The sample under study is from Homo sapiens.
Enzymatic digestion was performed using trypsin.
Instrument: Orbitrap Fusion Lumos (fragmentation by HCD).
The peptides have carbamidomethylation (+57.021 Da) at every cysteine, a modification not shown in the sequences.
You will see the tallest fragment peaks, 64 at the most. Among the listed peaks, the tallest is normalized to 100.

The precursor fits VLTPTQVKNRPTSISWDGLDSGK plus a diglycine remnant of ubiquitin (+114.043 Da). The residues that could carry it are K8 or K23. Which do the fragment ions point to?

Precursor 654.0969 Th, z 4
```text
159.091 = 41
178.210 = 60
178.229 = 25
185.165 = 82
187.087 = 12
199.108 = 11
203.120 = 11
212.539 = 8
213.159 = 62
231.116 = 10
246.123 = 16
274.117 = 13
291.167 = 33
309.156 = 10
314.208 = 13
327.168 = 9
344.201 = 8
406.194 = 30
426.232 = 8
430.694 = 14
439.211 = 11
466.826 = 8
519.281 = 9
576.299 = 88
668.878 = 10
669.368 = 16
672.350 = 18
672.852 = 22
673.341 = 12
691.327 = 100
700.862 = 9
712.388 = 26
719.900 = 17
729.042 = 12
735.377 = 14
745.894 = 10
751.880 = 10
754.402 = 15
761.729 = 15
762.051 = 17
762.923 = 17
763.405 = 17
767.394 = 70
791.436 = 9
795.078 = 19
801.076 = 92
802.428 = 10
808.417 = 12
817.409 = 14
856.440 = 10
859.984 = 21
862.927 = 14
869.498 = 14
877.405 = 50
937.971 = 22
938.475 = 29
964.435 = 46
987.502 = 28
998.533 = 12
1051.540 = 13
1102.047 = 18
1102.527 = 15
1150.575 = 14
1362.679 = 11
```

Localized to K8: VLTPTQVK(+114.04)NRPTSISWDGLDSGK. With the modification on K8 there is a fit to y6 at 576.299, y7 at 691.327 and y8 at 877.405; with it on K23 there is not.

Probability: 99%
What each peak is: 691.327 (y7); 801.076 (y21^3+); 576.299 (y6); 185.165 (a2); 767.394 (y20^3+); 213.159 (b2); 877.405 (y8); 964.435 (y9); 159.091 (imm(W)); 291.167 (y3); 406.194 (y4); 938.475 (y16^2+ isotope); 987.502 (y17^2+); 937.971 (y16^2+); 859.984 (b15-18^2+); 1102.047 (y19^2+); 246.123 (int. SW-28); 430.694 (y8-17^2+); 1150.575 (y20^2+); 1051.540 (y18^2+); 274.117 (int. SW); 314.208 (b3); 439.211 (y8^2+); 199.108 (int. TP); 309.156 (int. PTQ-18); 519.281 (y5); 327.168 (int. PTQ); 426.232 (int. PTQV)